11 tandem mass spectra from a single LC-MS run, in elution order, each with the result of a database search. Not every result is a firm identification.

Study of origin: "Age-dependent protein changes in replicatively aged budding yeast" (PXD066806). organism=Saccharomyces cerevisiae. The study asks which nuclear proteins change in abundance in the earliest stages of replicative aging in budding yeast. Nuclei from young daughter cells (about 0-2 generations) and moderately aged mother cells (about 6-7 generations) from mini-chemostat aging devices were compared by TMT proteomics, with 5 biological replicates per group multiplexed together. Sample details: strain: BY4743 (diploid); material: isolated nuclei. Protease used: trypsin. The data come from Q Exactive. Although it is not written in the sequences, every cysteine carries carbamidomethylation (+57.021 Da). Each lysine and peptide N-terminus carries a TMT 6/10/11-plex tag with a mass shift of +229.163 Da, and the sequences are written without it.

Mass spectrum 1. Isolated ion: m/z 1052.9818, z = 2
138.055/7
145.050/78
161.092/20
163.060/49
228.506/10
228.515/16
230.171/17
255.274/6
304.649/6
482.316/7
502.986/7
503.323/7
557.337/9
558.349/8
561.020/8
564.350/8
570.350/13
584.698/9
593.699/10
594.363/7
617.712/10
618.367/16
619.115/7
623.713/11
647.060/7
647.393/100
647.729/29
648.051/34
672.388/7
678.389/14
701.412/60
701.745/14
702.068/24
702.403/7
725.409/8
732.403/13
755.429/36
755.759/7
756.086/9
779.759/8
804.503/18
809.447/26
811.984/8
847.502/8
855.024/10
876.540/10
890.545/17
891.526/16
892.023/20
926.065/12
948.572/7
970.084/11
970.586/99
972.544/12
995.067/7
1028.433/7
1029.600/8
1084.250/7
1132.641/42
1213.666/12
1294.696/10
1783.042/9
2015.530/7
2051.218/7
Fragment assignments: no ion series assigned
Proposed peptide: unidentified

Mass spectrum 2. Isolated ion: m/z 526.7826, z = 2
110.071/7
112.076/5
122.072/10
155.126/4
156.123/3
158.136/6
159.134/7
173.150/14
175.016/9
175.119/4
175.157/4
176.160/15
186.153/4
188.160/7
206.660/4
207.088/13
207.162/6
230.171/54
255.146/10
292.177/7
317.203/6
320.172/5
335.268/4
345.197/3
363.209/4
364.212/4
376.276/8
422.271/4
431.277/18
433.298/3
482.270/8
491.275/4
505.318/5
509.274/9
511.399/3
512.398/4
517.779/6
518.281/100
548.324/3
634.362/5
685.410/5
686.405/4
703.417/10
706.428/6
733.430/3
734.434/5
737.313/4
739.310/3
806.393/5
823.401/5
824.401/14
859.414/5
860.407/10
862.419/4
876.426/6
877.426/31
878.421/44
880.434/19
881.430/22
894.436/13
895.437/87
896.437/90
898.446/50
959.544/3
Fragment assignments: no ion series assigned
Proposed peptide: unknown

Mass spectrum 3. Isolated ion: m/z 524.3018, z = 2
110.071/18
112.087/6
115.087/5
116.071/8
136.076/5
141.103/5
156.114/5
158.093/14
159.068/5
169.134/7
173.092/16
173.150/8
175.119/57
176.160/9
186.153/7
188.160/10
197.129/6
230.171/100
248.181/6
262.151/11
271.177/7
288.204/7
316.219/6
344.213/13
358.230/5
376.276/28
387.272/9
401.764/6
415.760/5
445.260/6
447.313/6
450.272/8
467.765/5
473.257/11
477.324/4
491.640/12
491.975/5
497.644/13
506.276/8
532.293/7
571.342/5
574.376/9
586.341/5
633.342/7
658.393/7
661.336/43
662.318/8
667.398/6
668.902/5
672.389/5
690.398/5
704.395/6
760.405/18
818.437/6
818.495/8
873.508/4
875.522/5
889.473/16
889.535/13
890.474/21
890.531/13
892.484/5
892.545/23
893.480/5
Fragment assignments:
175.119	y1 +R
288.204	y2 +L
387.272	y3 +V
704.395	y6 +TSE
344.213	b1 +N
445.260	b2 +T
532.293	b3 +S
661.336	b4 +E
760.405	b5 +V
158.093	y1-NH3
271.177	y2-NH3
316.219	a1
633.342	a4
112.087	R-NH3 immonium
230.171	intact tag
Proposed peptide: NTSEVLR
Est. probability: 0.80
Close rivals: anything else (prob. 0.20)

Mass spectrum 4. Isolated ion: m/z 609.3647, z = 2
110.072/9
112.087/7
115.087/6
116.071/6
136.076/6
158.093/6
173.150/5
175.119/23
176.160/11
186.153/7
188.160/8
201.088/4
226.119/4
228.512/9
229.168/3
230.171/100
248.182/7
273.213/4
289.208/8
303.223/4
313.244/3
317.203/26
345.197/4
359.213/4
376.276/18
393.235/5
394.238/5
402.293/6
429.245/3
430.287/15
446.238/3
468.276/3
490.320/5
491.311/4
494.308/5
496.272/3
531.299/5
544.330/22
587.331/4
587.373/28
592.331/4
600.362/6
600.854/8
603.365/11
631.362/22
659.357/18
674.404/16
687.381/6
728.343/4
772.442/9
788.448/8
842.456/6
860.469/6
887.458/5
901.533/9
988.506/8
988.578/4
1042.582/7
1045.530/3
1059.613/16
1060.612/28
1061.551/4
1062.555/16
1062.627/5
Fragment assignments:
376.276	y1 +K
490.320	y2 +N
587.373	y3 +P
674.404	y4 +S
788.448	y5 +N
901.533	y6 +L
317.203	b1 +S
430.287	b2 +L
544.330	b3 +N
631.362	b4 +S
842.456	b6 +PN
289.208	a1
402.293	a2
603.365	a4
600.362	precursor-H2O 2+
600.854	precursor-NH3 2+
230.171	intact tag
Proposed peptide: SLNSPNK
Est. probability: 0.90
Close rivals: n/a
Intensity explained: 49%
Backbone bonds with an ion: 6 of 6

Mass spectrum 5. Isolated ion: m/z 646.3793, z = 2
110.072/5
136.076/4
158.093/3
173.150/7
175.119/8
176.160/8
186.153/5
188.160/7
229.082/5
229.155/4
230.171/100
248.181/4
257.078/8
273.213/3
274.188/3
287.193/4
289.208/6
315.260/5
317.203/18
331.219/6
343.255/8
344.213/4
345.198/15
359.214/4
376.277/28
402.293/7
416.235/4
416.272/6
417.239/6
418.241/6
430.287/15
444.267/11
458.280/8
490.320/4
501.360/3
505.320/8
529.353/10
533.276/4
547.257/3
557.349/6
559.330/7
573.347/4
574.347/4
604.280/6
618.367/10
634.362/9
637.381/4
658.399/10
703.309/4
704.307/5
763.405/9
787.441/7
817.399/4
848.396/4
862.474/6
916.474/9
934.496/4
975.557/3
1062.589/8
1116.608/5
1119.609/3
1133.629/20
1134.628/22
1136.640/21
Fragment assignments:
376.277	y1 +K
505.320	y2 +E
634.362	y3 +E
763.405	y4 +E
862.474	y5 +V
975.557	y6 +L
317.203	b1 +S
430.287	b2 +L
529.353	b3 +V
658.399	b4 +E
787.441	b5 +E
289.208	a1
402.293	a2
501.360	a3
637.381	precursor-H2O 2+
230.171	intact tag
Proposed peptide: SLVEEEK
Est. probability: 0.90
Close rivals: n/a
Intensity explained: 44%
Backbone bonds with an ion: 6 of 6

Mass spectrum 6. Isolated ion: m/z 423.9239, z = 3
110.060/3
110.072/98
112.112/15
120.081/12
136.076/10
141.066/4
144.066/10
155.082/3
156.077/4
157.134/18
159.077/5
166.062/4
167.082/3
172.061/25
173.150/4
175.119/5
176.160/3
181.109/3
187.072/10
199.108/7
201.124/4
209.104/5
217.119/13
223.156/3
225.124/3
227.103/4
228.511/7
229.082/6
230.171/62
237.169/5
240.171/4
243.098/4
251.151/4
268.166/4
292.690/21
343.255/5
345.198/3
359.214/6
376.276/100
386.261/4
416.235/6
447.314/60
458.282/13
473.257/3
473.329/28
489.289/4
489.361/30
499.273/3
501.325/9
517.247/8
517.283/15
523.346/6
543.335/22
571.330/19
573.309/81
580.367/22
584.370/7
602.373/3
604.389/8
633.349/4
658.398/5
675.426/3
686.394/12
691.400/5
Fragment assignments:
376.276	y1 +K
447.314	y2 +A
584.370	y3 +H
292.690	y3 2+
343.255	b1 +L
458.282	b2 +D
573.309	b3 +D
686.394	b4 +L
658.398	a4
181.109	internal-HA-CO
209.104	internal-HA
223.156	internal-LH-CO
251.151	internal-LH
110.072	H immonium
230.171	intact tag
Proposed peptide: LDDLHAK
Est. probability: 0.80
Close rivals: anything else (prob. 0.20)

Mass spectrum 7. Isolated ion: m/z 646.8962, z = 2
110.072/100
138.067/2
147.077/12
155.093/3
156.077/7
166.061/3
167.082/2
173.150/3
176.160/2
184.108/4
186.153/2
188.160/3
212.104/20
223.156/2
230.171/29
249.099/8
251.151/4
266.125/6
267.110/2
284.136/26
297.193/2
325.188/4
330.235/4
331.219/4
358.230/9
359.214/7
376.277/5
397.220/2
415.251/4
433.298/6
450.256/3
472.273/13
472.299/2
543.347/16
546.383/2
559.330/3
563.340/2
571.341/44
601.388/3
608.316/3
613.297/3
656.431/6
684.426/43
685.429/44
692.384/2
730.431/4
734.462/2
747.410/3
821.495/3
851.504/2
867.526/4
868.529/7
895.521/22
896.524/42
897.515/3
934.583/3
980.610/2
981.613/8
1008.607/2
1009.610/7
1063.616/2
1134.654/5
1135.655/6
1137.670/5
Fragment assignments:
376.277	y1 +K
433.298	y2 +G
546.383	y3 +I
734.462	y5 +ST
821.495	y6 +S
934.583	y7 +L
359.214	b1 +E
472.299	b2 +L
559.330	b3 +S
747.410	b5 +ST
331.219	a1
230.171	intact tag
Proposed peptide: ELSSTIGK
Est. probability: 0.75
Close rivals: anything else (prob. 0.25)

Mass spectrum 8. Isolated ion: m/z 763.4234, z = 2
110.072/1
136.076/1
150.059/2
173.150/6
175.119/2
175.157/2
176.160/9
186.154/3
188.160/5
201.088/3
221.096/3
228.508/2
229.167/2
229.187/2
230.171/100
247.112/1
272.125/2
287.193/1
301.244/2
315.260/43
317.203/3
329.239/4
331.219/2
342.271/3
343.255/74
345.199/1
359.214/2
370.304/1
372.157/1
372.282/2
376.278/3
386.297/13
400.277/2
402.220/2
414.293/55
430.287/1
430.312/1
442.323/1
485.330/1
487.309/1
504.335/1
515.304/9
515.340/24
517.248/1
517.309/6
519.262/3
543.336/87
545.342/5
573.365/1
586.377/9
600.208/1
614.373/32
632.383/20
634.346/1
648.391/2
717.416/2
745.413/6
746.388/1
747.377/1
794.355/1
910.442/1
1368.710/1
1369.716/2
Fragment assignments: no ion series assigned
Proposed peptide: no peptide assigned

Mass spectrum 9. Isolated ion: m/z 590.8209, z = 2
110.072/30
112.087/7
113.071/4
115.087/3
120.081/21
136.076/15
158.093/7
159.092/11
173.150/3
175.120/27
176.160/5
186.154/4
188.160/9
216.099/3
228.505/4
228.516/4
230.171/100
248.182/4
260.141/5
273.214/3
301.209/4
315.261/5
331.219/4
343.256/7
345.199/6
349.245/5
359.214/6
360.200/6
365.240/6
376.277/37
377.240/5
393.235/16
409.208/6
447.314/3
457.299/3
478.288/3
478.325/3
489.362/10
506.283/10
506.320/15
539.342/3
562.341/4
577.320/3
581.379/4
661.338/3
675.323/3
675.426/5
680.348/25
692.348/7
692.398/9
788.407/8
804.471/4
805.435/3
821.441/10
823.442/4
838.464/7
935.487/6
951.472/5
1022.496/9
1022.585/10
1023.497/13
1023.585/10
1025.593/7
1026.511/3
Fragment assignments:
175.120	y1 +R
360.200	y3 +NA
675.323	y5 +WE
788.407	y6 +L
393.235	b1 +Y
506.320	b2 +L
692.398	b3 +W
821.441	b4 +E
935.487	b5 +N
158.093	y1-NH3
365.240	a1
478.325	a2
112.087	R-NH3 immonium
136.076	Y immonium
159.092	W immonium
230.171	intact tag
Proposed peptide: YLWENAR
Est. probability: 0.85
Close rivals: anything else (prob. 0.15)
Intensity explained: 42%
Backbone bonds with an ion: 6 of 6

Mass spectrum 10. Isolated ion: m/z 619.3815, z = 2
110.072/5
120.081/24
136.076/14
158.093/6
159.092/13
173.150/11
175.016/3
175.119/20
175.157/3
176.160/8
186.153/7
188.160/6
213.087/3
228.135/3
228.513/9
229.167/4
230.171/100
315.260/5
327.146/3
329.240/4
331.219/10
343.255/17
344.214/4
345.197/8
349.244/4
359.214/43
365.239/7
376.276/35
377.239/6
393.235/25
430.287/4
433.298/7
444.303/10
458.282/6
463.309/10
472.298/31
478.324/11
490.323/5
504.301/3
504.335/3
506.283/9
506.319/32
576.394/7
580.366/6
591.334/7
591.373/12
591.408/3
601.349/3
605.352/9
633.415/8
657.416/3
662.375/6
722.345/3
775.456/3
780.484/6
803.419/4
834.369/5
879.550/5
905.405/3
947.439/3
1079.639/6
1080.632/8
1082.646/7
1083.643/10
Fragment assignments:
376.276	y1 +K
463.309	y2 +S
576.394	y3 +I
633.415	y4 +G
780.484	y5 +F
879.550	y6 +V
359.214	b1 +E
458.282	b2 +V
605.352	b3 +F
662.375	b4 +G
775.456	b5 +I
331.219	a1
430.287	a2
120.081	F immonium
230.171	intact tag
Proposed peptide: EVFGISK
Est. probability: 0.90
Close rivals: n/a
Intensity explained: 42%
Backbone bonds with an ion: 6 of 6

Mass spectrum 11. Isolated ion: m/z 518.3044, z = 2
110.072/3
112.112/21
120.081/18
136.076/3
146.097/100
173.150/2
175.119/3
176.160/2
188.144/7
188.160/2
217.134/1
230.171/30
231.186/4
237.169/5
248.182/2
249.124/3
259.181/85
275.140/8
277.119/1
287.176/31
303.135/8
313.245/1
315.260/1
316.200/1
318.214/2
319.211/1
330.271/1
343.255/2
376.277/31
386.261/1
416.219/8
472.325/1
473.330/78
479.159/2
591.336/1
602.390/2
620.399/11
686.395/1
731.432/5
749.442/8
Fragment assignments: no ion series assigned
Proposed peptide: not identified